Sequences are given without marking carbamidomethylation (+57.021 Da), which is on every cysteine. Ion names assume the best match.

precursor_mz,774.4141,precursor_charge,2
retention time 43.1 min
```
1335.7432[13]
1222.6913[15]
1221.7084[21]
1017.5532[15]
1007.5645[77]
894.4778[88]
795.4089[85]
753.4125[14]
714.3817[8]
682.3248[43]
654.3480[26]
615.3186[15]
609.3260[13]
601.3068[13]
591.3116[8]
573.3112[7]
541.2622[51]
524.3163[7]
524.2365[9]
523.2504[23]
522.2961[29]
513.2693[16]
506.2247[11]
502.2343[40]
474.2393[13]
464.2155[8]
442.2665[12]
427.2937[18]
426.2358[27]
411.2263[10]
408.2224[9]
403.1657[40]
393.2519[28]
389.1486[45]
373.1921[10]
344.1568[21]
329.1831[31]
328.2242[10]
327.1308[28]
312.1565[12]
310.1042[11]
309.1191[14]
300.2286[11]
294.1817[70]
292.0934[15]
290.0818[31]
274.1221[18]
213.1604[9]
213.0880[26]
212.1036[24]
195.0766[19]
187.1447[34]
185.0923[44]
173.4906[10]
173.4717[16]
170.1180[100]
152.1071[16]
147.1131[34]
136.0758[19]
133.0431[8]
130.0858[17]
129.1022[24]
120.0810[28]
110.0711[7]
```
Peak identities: y1 at 147.1131, y2 at 294.1817, y3 at 393.2519, y4 at 522.2961, y5 at 682.3248, y6 at 795.4089, y7 at 894.4778, y8 at 1007.5645, y9 at 1221.7084, y10 at 1335.7432, b2 at 213.0880, b3 at 327.1308, b4 at 541.2622, b5 at 654.3480, b6 at 753.4125, y1-H2O at 129.1022, y1-NH3 at 130.0858, b2-H2O at 195.0766, b3-H2O at 309.1191, b3-NH3 at 310.1042, b4-H2O at 523.2504, b4-NH3 at 524.2365, a2 at 185.0923, a4 at 513.2693, int. PN at 212.1036, int. LV at 213.1604, int. LC at 274.1221, int. CE at 290.0818, int. K[hydroxyisobutyryl]L-CO at 300.2286, int. K[hydroxyisobutyryl]L at 328.2242, int. NK[hydroxyisobutyryl] at 329.1831, int. VLC at 373.1921, int. CEV at 389.1486, int. LCE at 403.1657, int. PNK[hydroxyisobutyryl] at 426.2358, int. K[hydroxyisobutyryl]LV at 427.2937, int. NK[hydroxyisobutyryl]L at 442.2665, int. VLCE at 502.2343, F immonium at 120.0810, C(cam) immonium at 133.0431
Proposed peptide: DPNK[hydroxyisobutyryl]LVLCEVFK
Confidence in the match: 0.90
Modified residues: hydroxyisobutyrylation on K4
Formula: C70H114N16O21S
Calculated monoisotopic mass: 1546.8065 Da
Backbone bonds with an ion: 10 of 11
Organism: Mus musculus
Observed mass: 1546.814 Da

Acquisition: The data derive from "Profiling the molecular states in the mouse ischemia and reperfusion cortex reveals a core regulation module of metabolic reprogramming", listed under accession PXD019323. This sample is of Mus musculus origin. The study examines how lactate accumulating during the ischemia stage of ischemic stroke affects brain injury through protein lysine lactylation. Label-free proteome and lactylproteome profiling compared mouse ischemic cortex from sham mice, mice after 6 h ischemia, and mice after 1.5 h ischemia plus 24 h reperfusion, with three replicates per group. The protease used was trypsin. Peptides were fragmented with HCD and the spectra were recorded on Q Exactive Plus.